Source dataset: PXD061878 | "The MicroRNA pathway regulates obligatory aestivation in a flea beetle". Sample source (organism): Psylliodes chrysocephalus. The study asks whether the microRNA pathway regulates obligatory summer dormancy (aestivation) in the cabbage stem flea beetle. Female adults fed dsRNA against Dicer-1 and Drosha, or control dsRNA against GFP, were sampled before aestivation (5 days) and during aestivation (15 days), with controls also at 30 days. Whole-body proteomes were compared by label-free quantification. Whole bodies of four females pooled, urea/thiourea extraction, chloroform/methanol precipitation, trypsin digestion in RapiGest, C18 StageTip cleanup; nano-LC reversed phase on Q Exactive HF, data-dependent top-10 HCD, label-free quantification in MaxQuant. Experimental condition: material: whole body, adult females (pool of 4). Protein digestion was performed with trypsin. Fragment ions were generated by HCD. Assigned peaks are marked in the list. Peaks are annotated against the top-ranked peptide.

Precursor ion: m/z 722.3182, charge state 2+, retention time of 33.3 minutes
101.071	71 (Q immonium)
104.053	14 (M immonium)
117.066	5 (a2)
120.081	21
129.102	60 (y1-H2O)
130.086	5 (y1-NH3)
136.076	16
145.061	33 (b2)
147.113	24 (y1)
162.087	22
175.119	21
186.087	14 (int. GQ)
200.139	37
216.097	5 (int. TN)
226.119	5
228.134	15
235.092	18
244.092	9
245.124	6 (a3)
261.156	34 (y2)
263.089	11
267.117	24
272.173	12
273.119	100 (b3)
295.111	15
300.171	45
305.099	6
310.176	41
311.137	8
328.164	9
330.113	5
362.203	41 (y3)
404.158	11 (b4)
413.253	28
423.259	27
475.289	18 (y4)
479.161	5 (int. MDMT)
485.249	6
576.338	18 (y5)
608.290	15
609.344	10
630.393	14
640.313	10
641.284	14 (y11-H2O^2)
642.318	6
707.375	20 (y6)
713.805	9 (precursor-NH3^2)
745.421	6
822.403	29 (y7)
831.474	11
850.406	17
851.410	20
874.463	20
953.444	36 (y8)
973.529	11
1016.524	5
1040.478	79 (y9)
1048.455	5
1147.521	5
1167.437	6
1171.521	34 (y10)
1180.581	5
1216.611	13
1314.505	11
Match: SGQMSMDMTLTNK
Confidence in the match: 0.99
Mods: none
Monoisotopic mass: 1442.6204 Da
Precursor mass error: +1.0 ppm
Share of listed intensity explained: 54%
Backbone bonds with an ion: 11 of 12
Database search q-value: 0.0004
Protein match: AP complex subunit beta (PSYICH_LOCUS10008, A0A9P0D5F0)
Location: 718-730
Observed mass: 1442.622 Da
Order taken from the database: S1-G2